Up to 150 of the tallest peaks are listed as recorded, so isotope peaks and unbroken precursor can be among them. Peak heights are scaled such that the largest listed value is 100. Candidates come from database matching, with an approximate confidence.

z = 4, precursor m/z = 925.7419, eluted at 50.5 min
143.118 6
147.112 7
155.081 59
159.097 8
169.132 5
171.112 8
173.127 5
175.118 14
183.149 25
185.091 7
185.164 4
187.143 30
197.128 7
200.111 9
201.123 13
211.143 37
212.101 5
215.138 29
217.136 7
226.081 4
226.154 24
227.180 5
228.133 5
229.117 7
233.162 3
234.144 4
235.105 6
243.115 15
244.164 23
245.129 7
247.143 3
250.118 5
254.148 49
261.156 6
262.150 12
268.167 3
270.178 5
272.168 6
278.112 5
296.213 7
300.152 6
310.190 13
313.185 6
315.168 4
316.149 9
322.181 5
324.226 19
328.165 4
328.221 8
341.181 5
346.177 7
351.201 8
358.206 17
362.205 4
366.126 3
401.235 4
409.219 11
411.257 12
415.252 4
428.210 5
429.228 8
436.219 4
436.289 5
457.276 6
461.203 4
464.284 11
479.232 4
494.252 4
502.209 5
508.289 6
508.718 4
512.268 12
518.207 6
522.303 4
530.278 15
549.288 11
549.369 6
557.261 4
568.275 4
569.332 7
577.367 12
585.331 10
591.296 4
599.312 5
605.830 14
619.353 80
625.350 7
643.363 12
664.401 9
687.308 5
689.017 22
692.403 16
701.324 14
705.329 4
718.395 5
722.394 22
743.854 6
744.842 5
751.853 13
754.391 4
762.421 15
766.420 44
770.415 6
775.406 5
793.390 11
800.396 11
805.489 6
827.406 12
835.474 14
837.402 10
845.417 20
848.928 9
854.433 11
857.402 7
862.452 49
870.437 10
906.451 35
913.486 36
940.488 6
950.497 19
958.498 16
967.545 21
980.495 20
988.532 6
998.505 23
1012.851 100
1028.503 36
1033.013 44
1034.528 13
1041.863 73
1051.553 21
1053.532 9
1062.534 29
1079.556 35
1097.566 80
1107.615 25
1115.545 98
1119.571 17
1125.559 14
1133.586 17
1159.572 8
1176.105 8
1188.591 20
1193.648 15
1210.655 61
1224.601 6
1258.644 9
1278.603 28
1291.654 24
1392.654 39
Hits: {"PGVPLISPPPHHDIYSIEDLAQLIFDLHQVNPK": "99%"}
Formula: C172H263N43O48; Calculated mass: 3698.9461 Da; Mass error: -2.0 ppm; Explained intensity: 39%; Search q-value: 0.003; Precursor neutral mass: 3698.938 Da; Order taken from the database: P1-G2, P9-S16, E18-D19, L20-L23
Ion assignments: [(147.11, "y1+"), (155.08, "b2+"), (226.15, "a3+"), (244.16, "y2+"), (254.15, "b3+"), (300.15, "int DLA"), (313.19, "int LAQ"), (324.23, "int PLI"), (341.18, "y3-NH3+"), (351.20, "b4+"), (358.21, "y3+"), (411.26, "int PLIS"), (428.21, "int DLAQ"), (436.29, "a5+"), (457.28, "y4+"), (464.28, "b5+"), (479.23, "int HQVN"), (549.29, "y9++"), (549.37, "a6+"), (577.37, "b6+"), (585.33, "y5+"), (605.83, "y10++"), (664.40, "b7+"), (689.02, "b19+++"), (722.39, "y6+"), (835.47, "y7+"), (854.43, "b16++"), (862.45, "y30++++"), (940.49, "y16++"), (950.50, "y8+"), (980.50, "y25+++"), (1012.85, "y26+++"), (1033.01, "b19++"), (1041.86, "y27+++"), (1079.56, "y28+++"), (1097.57, "y9+"), (1210.66, "y10+")]

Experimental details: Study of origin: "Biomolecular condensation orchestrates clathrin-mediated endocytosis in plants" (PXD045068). The sample was sourced from Arabidopsis thaliana. Sample details: strain: PSB-D; material: cell suspension culture. Cleaved with trypsin. These spectra were measured on Q Exactive.